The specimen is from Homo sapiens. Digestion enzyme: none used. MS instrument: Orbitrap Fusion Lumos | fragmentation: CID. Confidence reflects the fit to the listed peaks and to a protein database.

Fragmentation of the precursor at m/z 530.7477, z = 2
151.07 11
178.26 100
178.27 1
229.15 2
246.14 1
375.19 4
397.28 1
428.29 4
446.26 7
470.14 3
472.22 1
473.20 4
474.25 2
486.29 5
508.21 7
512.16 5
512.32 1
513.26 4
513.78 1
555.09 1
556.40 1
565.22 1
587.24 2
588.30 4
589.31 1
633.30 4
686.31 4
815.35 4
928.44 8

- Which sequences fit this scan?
  1. NSGDVNVEIN (confident)

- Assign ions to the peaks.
  246.14 -> y2 | 375.19 -> y3 | 474.25 -> y4 | 588.30 -> y5 | 473.20 -> b5 | 587.24 -> b6 | 686.31 -> b7 | 815.35 -> b8 | 928.44 -> b9

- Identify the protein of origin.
  Keratin, type I cytoskeletal 9 (KRT9, P35527), residues 303 to 312.

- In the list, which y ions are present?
  y2, y3, y4 and y5.

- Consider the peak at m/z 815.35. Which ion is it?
  Ion b8 is the peak at m/z 815.35: the first 8 residues (NSGDVNVE), charge 1+.

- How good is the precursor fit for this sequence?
  m/z (calc) = 530.7489; error = -2.3 ppm.